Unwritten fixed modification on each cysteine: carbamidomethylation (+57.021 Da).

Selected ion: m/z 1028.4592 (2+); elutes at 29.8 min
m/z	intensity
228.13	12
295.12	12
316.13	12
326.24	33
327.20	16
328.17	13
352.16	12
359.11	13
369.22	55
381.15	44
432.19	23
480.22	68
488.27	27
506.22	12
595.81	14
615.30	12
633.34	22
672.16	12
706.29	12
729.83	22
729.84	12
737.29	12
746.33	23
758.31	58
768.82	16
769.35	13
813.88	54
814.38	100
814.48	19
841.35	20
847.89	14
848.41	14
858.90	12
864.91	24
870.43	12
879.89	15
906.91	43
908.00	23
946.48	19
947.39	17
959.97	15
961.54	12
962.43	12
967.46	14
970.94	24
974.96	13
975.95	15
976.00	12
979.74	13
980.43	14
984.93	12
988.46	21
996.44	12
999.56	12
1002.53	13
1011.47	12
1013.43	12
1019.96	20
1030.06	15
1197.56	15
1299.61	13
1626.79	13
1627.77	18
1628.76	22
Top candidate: DQHVDYTWYESSGPFPK (confident, 99%)
Theoretical neutral mass: 2054.9010 Da; Matched intensity: 24%; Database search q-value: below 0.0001; From protein: CD48 antigen (Cd48, P18181); Species: Mus musculus; Measured neutral mass: 2054.904 Da
Fragment annotation: y8 (848.41); y9 (1011.47); y10 (1197.56); y15²⁺ (906.91); y16²⁺ (970.94); b3 (381.15); b4 (480.22); b6 (758.31); y16-NH3²⁺ (962.43); b7-H2O (841.35); internal HVD (352.16)

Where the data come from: Biological source: Mus musculus. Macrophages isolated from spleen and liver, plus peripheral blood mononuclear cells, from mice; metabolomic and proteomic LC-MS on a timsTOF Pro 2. Conditions of this sample: material: spleen macrophages; health: beta-thalassemia; genotype: Hbbth3/+ (heterozygous beta1/beta2 globin deletion). Peptides were produced with trypsin as the protease. MS instrument: timsTOF Pro 2.